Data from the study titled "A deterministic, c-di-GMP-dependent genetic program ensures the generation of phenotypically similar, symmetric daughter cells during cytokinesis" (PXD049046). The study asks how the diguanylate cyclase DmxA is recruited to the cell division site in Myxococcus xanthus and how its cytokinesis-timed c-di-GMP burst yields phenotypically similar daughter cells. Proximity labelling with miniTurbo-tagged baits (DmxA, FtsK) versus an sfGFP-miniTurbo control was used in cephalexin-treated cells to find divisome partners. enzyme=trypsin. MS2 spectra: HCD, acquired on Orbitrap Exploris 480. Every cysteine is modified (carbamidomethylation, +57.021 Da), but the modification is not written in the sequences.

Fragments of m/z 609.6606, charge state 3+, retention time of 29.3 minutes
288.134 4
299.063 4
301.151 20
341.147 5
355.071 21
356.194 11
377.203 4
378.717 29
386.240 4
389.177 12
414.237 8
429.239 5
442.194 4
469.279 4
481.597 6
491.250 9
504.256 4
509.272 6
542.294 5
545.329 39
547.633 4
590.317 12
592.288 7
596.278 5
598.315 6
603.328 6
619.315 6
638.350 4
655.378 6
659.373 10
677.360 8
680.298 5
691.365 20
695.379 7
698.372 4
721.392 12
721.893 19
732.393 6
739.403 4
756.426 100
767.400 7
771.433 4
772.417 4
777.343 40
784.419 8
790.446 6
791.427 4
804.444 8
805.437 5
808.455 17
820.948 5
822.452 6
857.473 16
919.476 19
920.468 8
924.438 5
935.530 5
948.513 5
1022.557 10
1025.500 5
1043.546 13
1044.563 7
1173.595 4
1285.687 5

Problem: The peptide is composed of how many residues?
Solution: 16 residues.

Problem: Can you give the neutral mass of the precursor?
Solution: 1825.960 Da, obtained as 3 × (m/z − 1.00728).

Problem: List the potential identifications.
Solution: SVNIQLEWTPNPSTLK
Match confidence: 99%

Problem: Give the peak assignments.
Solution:
- int(WT), 288.134
- b3, 301.151
- int(NIQ), 356.194
- y7++, 378.717
- a4, 386.240
- b4, 414.237
- y8++, 429.239
- int(NIQL), 469.279
- b5, 542.294
- y5, 545.329
- b6-NH3, 638.350
- b6, 655.378
- y6, 659.373
- y12-H2O++, 698.372
- y7-NH3, 739.403
- y7, 756.426
- b7-NH3, 767.400
- b7, 784.419
- y8, 857.473
- y9, 1043.546
- y11, 1285.687
Probable co-eluting peptide: ITM[+15.9949]SLGIATFPDSAMEK (3+, m/z 609.97): b6 619.315, y6 680.298, b7 732.393, y7 777.343